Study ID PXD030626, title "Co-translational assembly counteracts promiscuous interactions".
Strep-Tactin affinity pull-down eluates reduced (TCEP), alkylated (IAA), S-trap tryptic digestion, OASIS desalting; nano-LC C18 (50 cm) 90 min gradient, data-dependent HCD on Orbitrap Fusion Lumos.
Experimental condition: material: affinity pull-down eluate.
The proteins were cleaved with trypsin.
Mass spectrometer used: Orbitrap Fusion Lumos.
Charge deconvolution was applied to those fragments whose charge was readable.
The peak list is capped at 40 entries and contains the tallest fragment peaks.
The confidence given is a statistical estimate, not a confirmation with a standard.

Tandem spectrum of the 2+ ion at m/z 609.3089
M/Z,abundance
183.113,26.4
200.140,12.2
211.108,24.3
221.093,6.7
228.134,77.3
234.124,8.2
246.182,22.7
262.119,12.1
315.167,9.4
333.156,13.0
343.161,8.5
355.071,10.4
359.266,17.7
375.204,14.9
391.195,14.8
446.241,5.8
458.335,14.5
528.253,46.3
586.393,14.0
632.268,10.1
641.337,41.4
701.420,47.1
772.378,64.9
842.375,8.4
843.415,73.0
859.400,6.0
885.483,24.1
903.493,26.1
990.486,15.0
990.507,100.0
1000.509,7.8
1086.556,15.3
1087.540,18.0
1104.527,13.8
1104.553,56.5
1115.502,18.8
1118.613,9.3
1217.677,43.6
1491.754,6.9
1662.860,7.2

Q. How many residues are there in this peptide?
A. Peptide length = 10 residues.

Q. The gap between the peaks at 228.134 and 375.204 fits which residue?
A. Spacing 147.070 -> phenylalanine (F), residue mass 147.068.

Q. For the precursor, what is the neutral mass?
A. Neutral mass = 2 × (m/z − 1.00728) = 1216.603 Da.

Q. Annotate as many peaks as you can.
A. y_3 +TDR (391.195) | y_4 +H (528.253) | y_5 +I (641.337) | y_6 +M (772.378) | y_7 +A (843.415) | y_8 +F (990.486) | y_9 +N (1104.527) | b_2 +IN (228.134) | b_3 +F (375.204) | b_4 +A (446.241) | b_2-NH3 (211.108) | a_2 (200.140) | internal NF-CO (234.124) | internal NF (262.119) | internal NFA (333.156)

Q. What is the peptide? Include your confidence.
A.
* INFAMIHTDR | 0.99

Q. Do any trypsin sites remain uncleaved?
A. No.

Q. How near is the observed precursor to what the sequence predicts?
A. Theoretical m/z = 609.3084, thus error = +0.8 ppm.